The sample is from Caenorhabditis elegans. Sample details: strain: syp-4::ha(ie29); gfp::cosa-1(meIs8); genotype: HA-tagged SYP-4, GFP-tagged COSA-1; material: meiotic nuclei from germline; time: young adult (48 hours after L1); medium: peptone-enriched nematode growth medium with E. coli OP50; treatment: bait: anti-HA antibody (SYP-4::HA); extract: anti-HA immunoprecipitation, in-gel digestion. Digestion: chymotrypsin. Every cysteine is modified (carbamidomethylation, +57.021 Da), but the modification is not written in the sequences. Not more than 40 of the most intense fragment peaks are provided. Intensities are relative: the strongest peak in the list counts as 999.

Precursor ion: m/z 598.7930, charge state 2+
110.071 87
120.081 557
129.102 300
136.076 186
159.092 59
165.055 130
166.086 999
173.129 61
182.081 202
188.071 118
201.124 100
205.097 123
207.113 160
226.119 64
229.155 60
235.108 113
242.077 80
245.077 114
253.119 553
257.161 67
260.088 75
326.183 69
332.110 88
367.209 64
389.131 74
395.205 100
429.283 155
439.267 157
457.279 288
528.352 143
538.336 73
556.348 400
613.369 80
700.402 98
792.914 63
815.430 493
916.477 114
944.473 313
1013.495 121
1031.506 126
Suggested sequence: KGASIVGSDESF
Confidence: almost certain
Could also be: none found
Modifications: none
Formula: C51H81N13O20
Calculated mass: 1195.5721 Da
Intensity explained: 76%
Bond coverage: 8 of 11
Neutral mass: 1195.571 Da
Residues whose order the peaks leave open: K1-A3, S4-I5
Assigned peaks: 120.081 [Imm-F], 166.086 [y(1)], 173.129 [SI-CO internal], 201.124 [SI internal], 235.108 [y(2)-H2O], 242.077 [GSD-H2O internal], 245.077 [DE internal], 253.119 [y(2)], 257.161 [b(3)], 260.088 [GSD internal], 326.183 [b(4)-H2O], 332.110 [SDE internal], 389.131 [GSDE internal], 429.283 [a(5)], 439.267 [b(5)-H2O], 457.279 [b(5)], 528.352 [a(6)], 538.336 [b(6)-H2O], 556.348 [b(6)], 613.369 [b(7)], 700.402 [b(8)], 815.430 [b(9)], 916.477 [a(10)], 944.473 [b(10)], 1013.495 [b(11)-H2O], 1031.506 [b(11)]